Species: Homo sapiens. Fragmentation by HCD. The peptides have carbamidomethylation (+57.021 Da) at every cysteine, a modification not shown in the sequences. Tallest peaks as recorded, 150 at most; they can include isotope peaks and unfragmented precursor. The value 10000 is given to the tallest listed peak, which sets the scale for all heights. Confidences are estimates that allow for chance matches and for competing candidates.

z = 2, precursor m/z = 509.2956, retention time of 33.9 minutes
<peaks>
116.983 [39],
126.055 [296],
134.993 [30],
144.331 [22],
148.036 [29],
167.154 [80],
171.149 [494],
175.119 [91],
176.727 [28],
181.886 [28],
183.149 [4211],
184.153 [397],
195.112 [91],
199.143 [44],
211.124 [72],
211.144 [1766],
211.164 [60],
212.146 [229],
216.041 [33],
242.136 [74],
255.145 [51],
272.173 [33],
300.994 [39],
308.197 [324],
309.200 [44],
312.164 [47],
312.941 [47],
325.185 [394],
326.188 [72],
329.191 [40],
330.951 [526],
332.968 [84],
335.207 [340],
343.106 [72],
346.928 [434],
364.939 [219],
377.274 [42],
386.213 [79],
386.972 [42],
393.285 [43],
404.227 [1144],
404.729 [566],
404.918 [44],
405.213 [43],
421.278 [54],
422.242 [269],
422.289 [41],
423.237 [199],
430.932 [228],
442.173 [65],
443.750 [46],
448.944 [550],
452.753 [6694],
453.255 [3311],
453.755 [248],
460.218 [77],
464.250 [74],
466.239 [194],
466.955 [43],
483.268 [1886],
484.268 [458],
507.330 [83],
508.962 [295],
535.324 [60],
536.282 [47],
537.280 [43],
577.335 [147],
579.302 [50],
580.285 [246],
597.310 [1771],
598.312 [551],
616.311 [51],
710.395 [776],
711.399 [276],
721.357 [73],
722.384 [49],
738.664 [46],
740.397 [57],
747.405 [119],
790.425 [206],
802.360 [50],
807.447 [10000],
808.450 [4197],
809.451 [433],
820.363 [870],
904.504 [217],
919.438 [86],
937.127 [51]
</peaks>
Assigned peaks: y1 at 175.119 | y2 at 272.173 | y3 at 329.191 | y4 at 386.213 | y5 at 483.268 | y5++ at 242.136 | y6 at 597.310 | y7 at 710.395 | y8 at 807.447 | y8++ at 404.227 | y9 at 904.504 | y9++ at 452.753 | b2 at 211.144 | b3 at 308.197 | b4 at 421.278 | b5 at 535.324 | y2-NH3 at 255.145 | y3-NH3 at 312.164 | y5-NH3 at 466.239 | y6-NH3 at 580.285 | y8-NH3 at 790.425 | a2 at 183.149 | a4 at 393.285 | a5 at 507.330 | PP internal at 195.112 | PIN internal at 325.185 | PPIN internal at 422.242 | PINPGG internal at 536.282 | a2 13C at 184.153 | b2 13C at 212.146 | b3 13C at 309.200 | PIN internal 13C at 326.188 | y8++ 13C at 404.729 | y9++ 13C at 453.255 | y9++ 13C2 at 453.755 | y5 13C at 484.268 | y6 13C at 598.312 | y7 13C at 711.399 | y8 13C at 808.450 | y8 13C2 at 809.451
Call: LPPINPGGPR 99%
PTMs: none | Chemical formula: C46H76N14O12 | Calculated monoisotopic mass: 1016.5767 Da | Matched intensity: 87% | Backbone bonds with an ion: 9 of 9 | Source protein: Protein CBFA2T2 (CBFA2T2, O43439) | Location: 51-60 | Residues the ladder does not order: none